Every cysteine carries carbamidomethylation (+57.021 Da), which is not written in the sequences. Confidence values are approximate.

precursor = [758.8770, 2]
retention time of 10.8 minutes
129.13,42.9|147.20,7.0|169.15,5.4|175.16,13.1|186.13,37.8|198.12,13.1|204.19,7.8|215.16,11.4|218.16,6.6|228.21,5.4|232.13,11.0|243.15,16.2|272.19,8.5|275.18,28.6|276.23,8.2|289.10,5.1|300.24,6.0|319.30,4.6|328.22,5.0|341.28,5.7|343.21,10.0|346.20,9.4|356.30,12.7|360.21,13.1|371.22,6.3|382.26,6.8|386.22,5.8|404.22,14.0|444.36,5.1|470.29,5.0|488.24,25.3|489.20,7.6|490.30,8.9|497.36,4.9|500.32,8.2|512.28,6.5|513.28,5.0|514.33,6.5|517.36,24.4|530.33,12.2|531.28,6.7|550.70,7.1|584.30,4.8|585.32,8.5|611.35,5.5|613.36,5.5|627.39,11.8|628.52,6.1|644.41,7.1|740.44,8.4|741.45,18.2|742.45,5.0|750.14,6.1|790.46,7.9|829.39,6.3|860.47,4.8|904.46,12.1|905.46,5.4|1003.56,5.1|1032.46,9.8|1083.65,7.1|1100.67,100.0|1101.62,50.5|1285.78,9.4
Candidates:
1) ACGKPVNYHFAPR | 99%
PTMs: only the fixed ones | Chemical formula: C68H101N21O17S | Calculated monoisotopic mass: 1515.7405 Da | Mass error: -0.7 ppm | Bond coverage: 11 of 12 | Stretches of unproven order: A1-C2
Fragment matches: 175.16 y1, 204.19 a2, 232.13 b2, 272.19 y2, 289.10 b3, 343.21 y3, 490.30 y4, 497.36 b5-17, 514.33 b5, 585.32 a6, 613.36 b6, 627.39 y5, 628.52 y5 13C, 750.14 prec-18^2+, 790.46 y6, 904.46 y7, 905.46 y7 13C, 1003.56 y8, 1083.65 y9-17, 1100.67 y9, 1101.62 y9 13C, 1285.78 y11

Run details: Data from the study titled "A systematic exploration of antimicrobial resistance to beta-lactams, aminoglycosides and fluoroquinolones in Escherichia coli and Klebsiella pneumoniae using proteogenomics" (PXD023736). This one is from Escherichia coli. Recorded for this sample: material: cell pellet; medium: Mueller-Hinton II broth; time: overnight culture. Digestion: trypsin. Instrument used: Orbitrap Fusion Lumos. Fragmentation used: HCD. Fragment tolerance: 0.5 m/z.